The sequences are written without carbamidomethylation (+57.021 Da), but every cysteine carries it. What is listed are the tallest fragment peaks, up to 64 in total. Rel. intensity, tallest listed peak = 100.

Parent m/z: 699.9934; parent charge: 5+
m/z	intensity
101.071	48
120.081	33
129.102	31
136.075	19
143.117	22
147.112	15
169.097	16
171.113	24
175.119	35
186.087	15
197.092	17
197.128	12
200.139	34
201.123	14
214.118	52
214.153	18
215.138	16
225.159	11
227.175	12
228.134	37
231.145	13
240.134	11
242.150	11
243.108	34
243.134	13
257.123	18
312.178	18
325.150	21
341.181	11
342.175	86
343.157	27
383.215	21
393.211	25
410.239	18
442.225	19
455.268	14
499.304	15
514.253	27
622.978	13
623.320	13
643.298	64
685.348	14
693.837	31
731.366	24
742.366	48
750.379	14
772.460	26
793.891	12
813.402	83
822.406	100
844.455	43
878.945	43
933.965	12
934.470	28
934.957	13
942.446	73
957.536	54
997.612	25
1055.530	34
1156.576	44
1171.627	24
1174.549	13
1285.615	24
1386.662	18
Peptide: VAEGTQVLELPFKGDDITM[Oxidation]VLILPKPEKSLAK (60%)
Ions assigned:
101.071	48	Imm-Q
120.081	33	Imm-F
129.102	31	y(1)-H2O
136.075	19	?
143.117	22	a(2)
147.112	15	y(1)
169.097	16	?
171.113	24	b(2)
175.119	35	?
186.087	15	?
197.092	17	?
197.128	12	?
200.139	34	y(2)-H2O
201.123	14	y(2)-NH3
214.118	52	?
214.153	18	?
215.138	16	?
225.159	11	?
227.175	12	?
228.134	37	?
231.145	13	?
240.134	11	?
242.150	11	?
243.108	34	?
243.134	13	?
257.123	18	?
312.178	18	?
325.150	21	?
341.181	11	?
342.175	86	?
343.157	27	?
383.215	21	?
393.211	25	?
410.239	18	?
442.225	19	?
455.268	14	?
499.304	15	y(9)++
514.253	27	?
622.978	13	?
623.320	13	?
643.298	64	?
685.348	14	b(7)
693.837	31	?
731.366	24	?
742.366	48	?
750.379	14	?
772.460	26	y(7)
793.891	12	?
813.402	83	?
822.406	100	?
844.455	43	?
878.945	43	?
933.965	12	?
934.470	28	?
934.957	13	?
942.446	73	?
957.536	54	?
997.612	25	y(9)
1055.530	34	?
1156.576	44	?
1171.627	24	?
1174.549	13	?
1285.615	24	?
1386.662	18	?

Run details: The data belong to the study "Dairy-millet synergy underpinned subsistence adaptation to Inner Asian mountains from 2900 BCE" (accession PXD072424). organism=Homo sapiens. Dental calculus (5–10 mg) demineralized in 0.5 M EDTA, lysed in SDS/DTT buffer, FASP with urea washes, iodoacetamide alkylation, overnight trypsin digestion, C18 StageTip cleanup; label-free LC-MS/MS on a Q Exactive HF-X. The sample: material: dental calculus; extract: EDTA demineralization, FASP tryptic digest. The protein sample was treated with trypsin for digestion.